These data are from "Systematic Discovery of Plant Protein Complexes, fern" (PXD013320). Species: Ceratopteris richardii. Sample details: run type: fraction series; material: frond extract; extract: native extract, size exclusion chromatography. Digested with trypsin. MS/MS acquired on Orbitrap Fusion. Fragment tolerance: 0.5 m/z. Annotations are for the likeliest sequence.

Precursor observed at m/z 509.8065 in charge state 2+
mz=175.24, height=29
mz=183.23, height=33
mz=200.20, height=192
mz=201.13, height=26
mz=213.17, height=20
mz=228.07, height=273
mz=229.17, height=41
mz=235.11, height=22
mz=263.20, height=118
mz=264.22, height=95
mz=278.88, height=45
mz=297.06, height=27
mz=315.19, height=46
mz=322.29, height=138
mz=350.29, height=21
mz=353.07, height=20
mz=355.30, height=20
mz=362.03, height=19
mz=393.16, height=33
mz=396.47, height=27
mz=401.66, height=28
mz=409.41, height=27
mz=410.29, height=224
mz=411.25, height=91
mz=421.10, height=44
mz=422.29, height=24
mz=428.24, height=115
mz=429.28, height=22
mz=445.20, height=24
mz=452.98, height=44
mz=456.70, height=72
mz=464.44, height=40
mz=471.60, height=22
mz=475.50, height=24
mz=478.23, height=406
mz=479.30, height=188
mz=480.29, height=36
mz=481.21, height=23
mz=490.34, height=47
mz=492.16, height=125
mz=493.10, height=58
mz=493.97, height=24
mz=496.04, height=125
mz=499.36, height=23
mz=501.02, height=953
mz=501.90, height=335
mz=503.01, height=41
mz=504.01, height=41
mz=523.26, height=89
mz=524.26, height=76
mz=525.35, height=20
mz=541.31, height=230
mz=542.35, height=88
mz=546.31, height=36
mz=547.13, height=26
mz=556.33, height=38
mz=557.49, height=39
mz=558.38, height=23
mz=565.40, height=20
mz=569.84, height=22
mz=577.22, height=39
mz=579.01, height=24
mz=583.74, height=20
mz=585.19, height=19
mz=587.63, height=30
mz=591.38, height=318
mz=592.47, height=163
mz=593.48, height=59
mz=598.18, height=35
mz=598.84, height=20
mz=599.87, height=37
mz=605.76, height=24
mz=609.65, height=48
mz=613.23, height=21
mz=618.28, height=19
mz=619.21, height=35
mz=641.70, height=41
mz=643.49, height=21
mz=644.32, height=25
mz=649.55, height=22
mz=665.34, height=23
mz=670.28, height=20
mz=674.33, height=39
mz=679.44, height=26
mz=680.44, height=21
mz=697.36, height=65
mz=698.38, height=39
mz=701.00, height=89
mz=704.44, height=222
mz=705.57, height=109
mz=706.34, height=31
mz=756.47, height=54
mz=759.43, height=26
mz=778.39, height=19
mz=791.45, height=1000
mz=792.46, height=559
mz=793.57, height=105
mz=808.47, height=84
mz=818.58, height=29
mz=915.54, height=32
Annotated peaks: y1 +R 175.24; y2 +F 322.29; y4 +GV 478.23; y5 +L 591.38; y6 +I 704.44; y7 +S 791.45; b2 +NL 228.07; b3 +S 315.19; b4 +I 428.24; b5 +L 541.31; b7 +GV 697.36; b3-H2O 297.06; b4-H2O 410.29; b5-H2O 523.26; b7-H2O 679.44; a2 200.20; precursor-H2O++ 501.02; b4 M+1 429.28; b5 M+1 542.35; y5 M+1 592.47; y6 M+1 705.57; y7 M+1 792.46
Assignment: NLSILGVFR
Certainty: very high, 99%
Mass error: +1.3 ppm
Explained intensity: 60%
From protein: acetyl-CoA C-acyltransferase (KP509_09G065900, A0A8T2U218)
Measured neutral mass: 1017.598 Da